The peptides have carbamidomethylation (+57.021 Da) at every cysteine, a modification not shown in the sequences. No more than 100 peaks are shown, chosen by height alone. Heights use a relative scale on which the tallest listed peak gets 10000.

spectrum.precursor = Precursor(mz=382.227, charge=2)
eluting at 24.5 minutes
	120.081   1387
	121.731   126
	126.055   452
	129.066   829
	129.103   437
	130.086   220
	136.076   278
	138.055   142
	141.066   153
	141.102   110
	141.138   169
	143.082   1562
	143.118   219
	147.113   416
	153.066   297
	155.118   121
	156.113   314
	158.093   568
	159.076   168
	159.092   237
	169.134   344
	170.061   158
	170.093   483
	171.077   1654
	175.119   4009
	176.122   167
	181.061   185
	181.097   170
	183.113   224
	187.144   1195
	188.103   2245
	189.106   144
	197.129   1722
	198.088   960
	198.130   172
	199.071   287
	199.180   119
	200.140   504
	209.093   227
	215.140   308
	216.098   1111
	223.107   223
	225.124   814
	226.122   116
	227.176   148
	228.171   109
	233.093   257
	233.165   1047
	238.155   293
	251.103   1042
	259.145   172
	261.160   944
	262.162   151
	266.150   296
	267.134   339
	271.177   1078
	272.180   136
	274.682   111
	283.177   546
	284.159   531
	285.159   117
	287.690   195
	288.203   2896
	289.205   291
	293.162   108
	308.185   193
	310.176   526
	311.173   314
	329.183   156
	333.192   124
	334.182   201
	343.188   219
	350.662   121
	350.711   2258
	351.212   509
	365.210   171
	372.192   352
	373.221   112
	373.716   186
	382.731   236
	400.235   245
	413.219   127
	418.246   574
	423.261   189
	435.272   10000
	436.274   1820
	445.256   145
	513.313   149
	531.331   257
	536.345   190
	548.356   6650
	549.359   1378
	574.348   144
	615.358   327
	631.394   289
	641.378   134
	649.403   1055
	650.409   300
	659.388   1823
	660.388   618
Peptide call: ASGIFLR
Certainty: 0.90
Formula: C35H58N10O9
Explained intensity: 57%
Bond coverage: 5 of 6
Protein match: F-box only protein 10 (FBXO10, Q9UK96)
Protein positions: 486-492
Protein's organism: Homo sapiens
Neutral mass: 762.439 Da
Order not shown by the fragments: A1-S2
Fragment assignments: 175.12 y1 | 288.20 y2 | 435.27 y3 | 548.36 y4 | 274.68 y4^2+ | 159.08 b2 | 216.10 b3 | 329.18 b4 | 158.09 y1-NH3 | 271.18 y2-NH3 | 418.25 y3-NH3 | 531.33 y4-NH3 | 141.07 b2-H2O | 198.09 b3-H2O | 311.17 b4-H2O | 188.10 a3 | 373.22 precursor-H2O^2+ | 373.72 precursor-NH3^2+ | 233.17 int IF-CO | 261.16 int IF | 120.08 F immonium | 176.12 y1 iso1 | 189.11 a3 iso1 | 262.16 int IF iso1 | 272.18 y2-NH3 iso1 | 289.21 y2 iso1 | 436.27 y3 iso1 | 549.36 y4 iso1

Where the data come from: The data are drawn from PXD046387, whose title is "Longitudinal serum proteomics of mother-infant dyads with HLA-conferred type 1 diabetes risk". Sample: Homo sapiens. Serum proteomes were profiled longitudinally in mother-infant dyads with HLA-conferred type 1 diabetes susceptibility, where infants were weaned to extensively hydrolyzed or regular infant formula. Maternal samples were taken in pregnancy, at delivery and postpartum, and infant samples from cord blood onward, to study feeding effects, dyad correlations and perinatal and age-related changes. Sample conditions: material: serum; clinical group: HLA-conferred type 1 diabetes risk; time: time of delivery. Enzyme used for proteolysis: trypsin. The mass spectrometer used was Q Exactive HF, with HCD as the fragmentation method.